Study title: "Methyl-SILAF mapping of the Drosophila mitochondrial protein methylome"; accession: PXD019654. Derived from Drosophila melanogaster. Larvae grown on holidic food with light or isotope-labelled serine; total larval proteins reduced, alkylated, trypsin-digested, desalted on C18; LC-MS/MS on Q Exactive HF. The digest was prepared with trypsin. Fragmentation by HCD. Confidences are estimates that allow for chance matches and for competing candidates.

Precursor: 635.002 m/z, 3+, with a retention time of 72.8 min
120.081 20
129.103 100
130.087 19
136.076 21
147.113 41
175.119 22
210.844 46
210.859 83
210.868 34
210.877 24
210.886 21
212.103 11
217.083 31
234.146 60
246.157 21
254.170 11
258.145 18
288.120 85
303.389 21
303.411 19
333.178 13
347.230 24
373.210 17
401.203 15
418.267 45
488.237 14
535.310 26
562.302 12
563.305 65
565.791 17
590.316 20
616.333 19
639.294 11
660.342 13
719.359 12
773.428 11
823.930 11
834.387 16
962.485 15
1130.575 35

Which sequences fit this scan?
KEMLASLPAKDEGTVGEK (0.99)

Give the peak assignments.
129.103 [y1-H2O] | 288.120 [internal EGT] | 147.113 [y1] | 1130.575 [y11] | 535.310 [b10 2+] | 590.316 [y6] | 130.087 [y1-NH3] | 258.145 [b2] | 565.791 [y11 2+] | 834.387 [y8] | 962.485 [y9] | 660.342 [b6] | 333.178 [y3] | 719.359 [y7] | 773.428 [b7]